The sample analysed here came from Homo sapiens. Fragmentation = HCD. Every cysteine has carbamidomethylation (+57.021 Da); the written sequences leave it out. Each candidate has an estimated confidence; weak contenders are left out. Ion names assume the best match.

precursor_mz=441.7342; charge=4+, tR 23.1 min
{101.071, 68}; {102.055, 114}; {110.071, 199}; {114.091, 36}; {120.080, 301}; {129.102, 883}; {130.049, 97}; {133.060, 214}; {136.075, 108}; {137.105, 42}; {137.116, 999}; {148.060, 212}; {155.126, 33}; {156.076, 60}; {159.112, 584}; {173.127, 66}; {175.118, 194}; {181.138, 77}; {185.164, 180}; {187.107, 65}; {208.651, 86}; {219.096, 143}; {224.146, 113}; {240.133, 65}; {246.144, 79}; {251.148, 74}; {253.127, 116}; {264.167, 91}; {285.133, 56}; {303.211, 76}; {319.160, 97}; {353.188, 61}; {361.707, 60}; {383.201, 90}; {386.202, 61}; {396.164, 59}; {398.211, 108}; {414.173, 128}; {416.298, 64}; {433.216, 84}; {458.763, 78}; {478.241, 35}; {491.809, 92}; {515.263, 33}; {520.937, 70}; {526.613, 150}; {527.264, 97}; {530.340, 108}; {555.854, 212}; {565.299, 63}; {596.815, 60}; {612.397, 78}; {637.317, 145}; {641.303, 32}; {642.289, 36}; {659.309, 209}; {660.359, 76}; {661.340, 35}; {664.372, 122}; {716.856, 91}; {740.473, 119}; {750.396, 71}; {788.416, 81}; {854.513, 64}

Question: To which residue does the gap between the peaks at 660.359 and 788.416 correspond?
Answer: The gap amounts to 128.057; the matching residue is glutamine (Q) at residue mass 128.059.

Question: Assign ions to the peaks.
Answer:
175.118  y1 +R
303.211  y2 +K
416.298  y3 +L
208.651  y3++
660.359  y5 +DE
788.416  y6 +Q
458.763  y7++ +K
596.815  y9++ +FE
398.211  y9+++
661.340  y10++ +E
526.613  y12+++ +KQ
187.107  b2 +SV
264.167  y4-H2O++
386.202  y6-NH3++
716.856  y11-NH3++
159.112  a2
101.071  imm Q
102.055  imm E
120.080  imm F

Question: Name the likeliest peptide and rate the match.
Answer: SVKQEFEKQDELKR (0.90)

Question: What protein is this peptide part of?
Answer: Cullin-associated NEDD8-dissociated protein 2 (CAND2, O75155), residues 1166 to 1179 (shared; other genes: 1).